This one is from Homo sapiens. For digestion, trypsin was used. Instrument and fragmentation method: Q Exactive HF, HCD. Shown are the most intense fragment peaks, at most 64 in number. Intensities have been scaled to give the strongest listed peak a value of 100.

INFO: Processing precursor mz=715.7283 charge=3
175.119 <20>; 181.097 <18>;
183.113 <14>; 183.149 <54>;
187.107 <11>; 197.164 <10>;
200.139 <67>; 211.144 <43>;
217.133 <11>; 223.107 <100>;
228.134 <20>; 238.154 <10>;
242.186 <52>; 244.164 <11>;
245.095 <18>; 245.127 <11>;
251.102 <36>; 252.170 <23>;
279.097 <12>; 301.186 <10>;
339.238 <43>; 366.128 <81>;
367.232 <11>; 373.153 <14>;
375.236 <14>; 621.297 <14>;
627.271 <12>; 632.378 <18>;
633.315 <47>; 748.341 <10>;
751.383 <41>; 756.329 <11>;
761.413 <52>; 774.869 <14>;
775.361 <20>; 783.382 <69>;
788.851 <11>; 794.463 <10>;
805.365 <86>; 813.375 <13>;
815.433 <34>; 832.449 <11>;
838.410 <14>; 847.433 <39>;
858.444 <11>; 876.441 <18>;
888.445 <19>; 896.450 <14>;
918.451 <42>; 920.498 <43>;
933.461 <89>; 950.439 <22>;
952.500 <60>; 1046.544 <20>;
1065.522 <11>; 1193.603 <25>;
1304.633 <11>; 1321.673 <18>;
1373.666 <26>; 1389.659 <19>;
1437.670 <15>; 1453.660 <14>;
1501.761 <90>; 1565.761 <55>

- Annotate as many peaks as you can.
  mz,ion
252.170,y4^2+
761.413,y6
876.441,y7
933.461,y8
1046.544,y9
1193.603,y10
1321.673,y11
1565.761,y13
783.382,y13^2+
847.433,y14^2+
952.500,y16^2+
242.186,b2
339.238,b3
1304.633,y11-NH3
1501.761,y13-CH4SO
751.383,y13-CH4SO^2+
774.869,y13-NH3^2+
815.433,y14-CH4SO^2+
920.498,y16-CH4SO^2+
373.153,internal-PM[Oxidation]Q

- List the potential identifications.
  * LKPIKPM[Oxidation]QFLGDEETVRK - 90%
* LKPIKP[Oxidation]MQFLGDEETVRK - 10%
These differ only in where the modification sits.

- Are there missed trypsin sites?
  Missed cleavage count: 1; located after R17.

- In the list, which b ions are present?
  b2 and b3.